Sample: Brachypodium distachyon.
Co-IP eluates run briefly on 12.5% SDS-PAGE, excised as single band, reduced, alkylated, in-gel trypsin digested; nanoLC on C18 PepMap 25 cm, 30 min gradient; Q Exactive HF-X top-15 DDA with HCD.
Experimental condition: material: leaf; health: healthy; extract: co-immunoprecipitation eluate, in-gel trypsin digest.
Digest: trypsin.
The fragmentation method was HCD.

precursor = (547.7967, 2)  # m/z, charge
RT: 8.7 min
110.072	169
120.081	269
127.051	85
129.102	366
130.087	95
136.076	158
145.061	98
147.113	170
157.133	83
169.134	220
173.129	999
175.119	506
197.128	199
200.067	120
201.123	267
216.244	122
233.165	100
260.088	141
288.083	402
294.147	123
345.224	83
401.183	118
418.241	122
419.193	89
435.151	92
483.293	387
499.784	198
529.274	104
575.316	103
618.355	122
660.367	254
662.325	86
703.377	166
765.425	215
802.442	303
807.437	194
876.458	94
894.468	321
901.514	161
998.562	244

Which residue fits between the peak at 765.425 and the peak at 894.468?
Between the peaks lies a gap of 129.043, matching glutamate (E), for which the residue mass is 129.043.

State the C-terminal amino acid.
Lysine (K).

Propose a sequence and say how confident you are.
* SIEFTDRVK, high, 99%

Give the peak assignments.
147.113 y1 | 618.355 y5 | 765.425 y6 | 894.468 y7 | 201.123 b2 | 129.102 y1-H2O | 130.087 y1-NH3 | 876.458 y7-H2O | 173.129 a2 | 120.081 imm(F)